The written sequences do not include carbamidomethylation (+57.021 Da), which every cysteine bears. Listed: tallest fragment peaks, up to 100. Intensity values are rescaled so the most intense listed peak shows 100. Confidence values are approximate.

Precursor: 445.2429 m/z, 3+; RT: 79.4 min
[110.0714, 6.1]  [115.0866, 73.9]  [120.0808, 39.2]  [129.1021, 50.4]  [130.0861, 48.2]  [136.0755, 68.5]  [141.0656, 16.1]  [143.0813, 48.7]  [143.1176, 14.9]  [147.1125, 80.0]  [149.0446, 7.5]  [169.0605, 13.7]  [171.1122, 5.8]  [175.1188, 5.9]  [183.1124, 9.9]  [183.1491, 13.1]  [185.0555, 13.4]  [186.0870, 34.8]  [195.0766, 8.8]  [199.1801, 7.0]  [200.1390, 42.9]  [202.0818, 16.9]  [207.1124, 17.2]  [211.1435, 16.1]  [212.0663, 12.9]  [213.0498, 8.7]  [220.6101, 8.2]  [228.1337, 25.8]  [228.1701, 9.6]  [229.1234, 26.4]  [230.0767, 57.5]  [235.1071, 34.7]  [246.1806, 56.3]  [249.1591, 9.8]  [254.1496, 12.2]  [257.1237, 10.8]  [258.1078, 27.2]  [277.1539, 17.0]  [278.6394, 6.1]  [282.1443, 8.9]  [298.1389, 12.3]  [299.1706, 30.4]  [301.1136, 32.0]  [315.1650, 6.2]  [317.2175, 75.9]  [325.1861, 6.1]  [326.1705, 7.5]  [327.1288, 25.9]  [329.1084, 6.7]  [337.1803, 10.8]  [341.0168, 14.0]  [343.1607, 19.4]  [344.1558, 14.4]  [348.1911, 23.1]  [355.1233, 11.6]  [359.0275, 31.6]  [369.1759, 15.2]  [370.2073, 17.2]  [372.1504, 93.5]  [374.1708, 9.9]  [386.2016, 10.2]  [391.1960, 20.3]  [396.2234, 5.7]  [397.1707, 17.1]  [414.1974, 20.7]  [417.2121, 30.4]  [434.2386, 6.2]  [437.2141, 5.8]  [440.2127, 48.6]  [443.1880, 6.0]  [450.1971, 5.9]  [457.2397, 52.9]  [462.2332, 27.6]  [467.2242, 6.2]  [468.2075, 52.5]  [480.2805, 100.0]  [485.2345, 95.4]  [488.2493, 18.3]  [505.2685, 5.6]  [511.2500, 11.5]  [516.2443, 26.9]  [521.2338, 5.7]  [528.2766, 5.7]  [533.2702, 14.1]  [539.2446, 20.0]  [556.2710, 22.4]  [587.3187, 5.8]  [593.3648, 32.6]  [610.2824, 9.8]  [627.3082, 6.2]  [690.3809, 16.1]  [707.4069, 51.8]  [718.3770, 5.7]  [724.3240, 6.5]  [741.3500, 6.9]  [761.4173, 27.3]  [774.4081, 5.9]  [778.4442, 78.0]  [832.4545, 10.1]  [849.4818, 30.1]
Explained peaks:
147.1125 y1
246.1806 y2
317.2175 y3
480.2805 y4
593.3648 y5
707.4069 y6
778.4442 y7
849.4818 y8
143.0813 b2
258.1078 b3
372.1504 b4
485.2345 b5
556.2710 b6
627.3082 b7
741.3500 b8
129.1021 y1-H2O
130.0861 y1-NH3
228.1701 y2-H2O
690.3809 y6-NH3
761.4173 y7-NH3
832.4545 y8-NH3
587.3187 y11-H2O++
355.1233 b4-NH3
467.2242 b5-H2O
468.2075 b5-NH3
539.2446 b6-NH3
610.2824 b7-NH3
724.3240 b8-NH3
115.0866 a2
344.1558 a4
457.2397 a5
528.2766 a6
143.1176 internal AV-CO
171.1122 internal AV
186.0870 internal AN
200.1390 internal NI-CO
202.0818 internal DN-CO
207.1124 internal YA-CO
228.1337 internal NI
230.0767 internal DN
235.1071 internal YA
249.1591 internal LY-CO
257.1237 internal AAN
277.1539 internal LY
299.1706 internal NIA
301.1136 internal ADN
343.1607 internal DNI
348.1911 internal LYA
370.2073 internal NIAA
391.1960 internal NLY
414.1974 internal ADNI
462.2332 internal ANLY
136.0755 Imm-Y
Interpretation: AADNIAANLYAVK 0.99
Molecular formula: C59H96N16O19; Theoretical neutral mass: 1332.7038 Da; Explained intensity: 74%; Backbone bonds with an ion: 11 of 12; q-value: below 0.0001; Observed mass: 1332.707 Da

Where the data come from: The study asks how loss of mitochondrial tRNA and ribosomal protein genes has reshaped the mitochondrial translation machinery, by comparing proteomes of purified mitochondria, purified chloroplasts and total leaf tissue across flowering plants with different mitochondrial gene content. Two biological replicates were taken per species and sample type. This subset holds the Arabidopsis thaliana purified chloroplast replicates. Sample conditions: organism: Arabidopsis thaliana; strain: Col-0; material: purified chloroplasts from rosette leaves; time: about 9 weeks after sowing; medium: potting mix, short day (10 h light); extract: PreOmics iST lysis, S-trap tryptic digest. Peptides were generated by digestion with trypsin. Spectra were recorded on Q Exactive HF using HCD fragmentation.